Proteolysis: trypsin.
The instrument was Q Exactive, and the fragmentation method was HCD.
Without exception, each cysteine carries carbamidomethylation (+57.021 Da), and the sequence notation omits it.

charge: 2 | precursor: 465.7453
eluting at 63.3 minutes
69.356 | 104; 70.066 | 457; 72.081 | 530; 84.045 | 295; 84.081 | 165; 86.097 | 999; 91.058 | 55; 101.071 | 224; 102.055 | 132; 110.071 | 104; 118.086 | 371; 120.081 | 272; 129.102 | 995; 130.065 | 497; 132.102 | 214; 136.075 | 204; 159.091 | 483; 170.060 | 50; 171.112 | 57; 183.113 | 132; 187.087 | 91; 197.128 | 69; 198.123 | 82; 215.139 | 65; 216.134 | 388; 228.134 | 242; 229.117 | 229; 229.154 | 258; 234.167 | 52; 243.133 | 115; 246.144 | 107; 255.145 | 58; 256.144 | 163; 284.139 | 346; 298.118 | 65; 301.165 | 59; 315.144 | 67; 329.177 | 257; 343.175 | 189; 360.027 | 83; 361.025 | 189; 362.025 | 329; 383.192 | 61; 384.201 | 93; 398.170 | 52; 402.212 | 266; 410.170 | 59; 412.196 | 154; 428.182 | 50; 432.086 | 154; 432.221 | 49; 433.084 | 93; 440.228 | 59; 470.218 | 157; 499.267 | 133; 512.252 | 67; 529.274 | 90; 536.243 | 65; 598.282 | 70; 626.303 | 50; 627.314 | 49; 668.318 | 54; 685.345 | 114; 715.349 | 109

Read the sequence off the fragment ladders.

A precursor at m/z 465.7453 with charge 2+ means a neutral mass of 929.476 Da.

y series | from C-terminus | start H2O + H+ (19.018):
y1 118.086: +99.068 = V
y2 246.144: +128.058 = Q
y3 432.221: +186.077 = W
y4 529.274: +97.053 = P
y5 715.349: +186.075 = W
The whole peptide (MH+) lies 215.13 above the last y ion, matching a gap that could be K + S

b series, N-terminal residue first, counted from a proton (1.007):
b2 216.134: +215.127 = a gap that could be K + S
b3 402.212: +186.078 = W
b4 499.267: +97.055 = P
b5 685.345: +186.078 = W
What is left from the last b ion to MH+ less water: 227.13 = a gap that could be A + R, or L/I + N, or Q + V

Sequence with mass gaps: {215.127}WPWQV.

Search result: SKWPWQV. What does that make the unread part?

The gap of 215.127 is SK, calculated 215.127.
The whole peptide comes to 929.476 Da, against 929.476 measured.

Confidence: almost certain
Labelled peaks: P immonium (70.066), V immonium (72.081), Q-17 immonium (84.045), K-17 immonium (84.081), Q immonium (101.071), y1 (118.086), W immonium (159.091), b2-18 (198.123), b2 (216.134), y2-18 (228.134), y2-17 (229.117), y2 (246.144), b5(2+) (343.175), b3-18 (384.201), b3 (402.212), int(PWQ) (412.196), y3 (432.221), int(WPW) (470.218), b4 (499.267), y4-17 (512.252), y4 (529.274), b5-17 (668.318), b5 (685.345), y5 (715.349)